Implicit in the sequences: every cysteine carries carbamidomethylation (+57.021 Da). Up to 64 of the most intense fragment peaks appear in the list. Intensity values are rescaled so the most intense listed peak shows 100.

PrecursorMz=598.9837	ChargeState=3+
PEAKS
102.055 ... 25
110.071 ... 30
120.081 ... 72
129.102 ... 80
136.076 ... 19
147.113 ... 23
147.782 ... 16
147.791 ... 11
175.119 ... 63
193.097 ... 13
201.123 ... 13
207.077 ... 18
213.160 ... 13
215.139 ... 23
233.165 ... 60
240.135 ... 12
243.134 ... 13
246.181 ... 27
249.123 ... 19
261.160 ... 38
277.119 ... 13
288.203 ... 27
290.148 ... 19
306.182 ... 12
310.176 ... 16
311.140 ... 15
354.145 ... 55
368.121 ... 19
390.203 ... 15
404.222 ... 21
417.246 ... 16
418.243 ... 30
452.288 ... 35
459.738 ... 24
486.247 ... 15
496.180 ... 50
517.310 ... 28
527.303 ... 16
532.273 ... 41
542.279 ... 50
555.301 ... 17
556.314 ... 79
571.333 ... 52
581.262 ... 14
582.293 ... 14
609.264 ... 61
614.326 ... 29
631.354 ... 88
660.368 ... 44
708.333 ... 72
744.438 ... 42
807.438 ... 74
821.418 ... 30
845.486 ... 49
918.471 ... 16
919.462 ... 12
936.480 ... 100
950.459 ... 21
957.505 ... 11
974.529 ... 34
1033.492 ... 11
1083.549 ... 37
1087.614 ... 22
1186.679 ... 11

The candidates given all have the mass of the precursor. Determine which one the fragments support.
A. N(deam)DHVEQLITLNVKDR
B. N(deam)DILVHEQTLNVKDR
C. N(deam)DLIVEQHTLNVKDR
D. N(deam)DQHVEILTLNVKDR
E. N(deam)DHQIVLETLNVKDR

N(deam)DHQIVLETLNVKDR (E).

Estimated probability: 98%
Peaks accounted for: 102.055 (imm(E)); 110.071 (imm(H)); 175.119 (y1); 290.148 (y2); 368.121 (b3); 418.243 (y3); 496.180 (b4); 517.310 (y4); 581.262 (a5); 609.264 (b5); 614.326 (y5-17); 631.354 (y5); 708.333 (b6); 744.438 (y6); 821.418 (b7); 845.486 (y7); 950.459 (b8); 957.505 (y8-17); 974.529 (y8); 1033.492 (b9-18); 1087.614 (y9); 1186.679 (y10)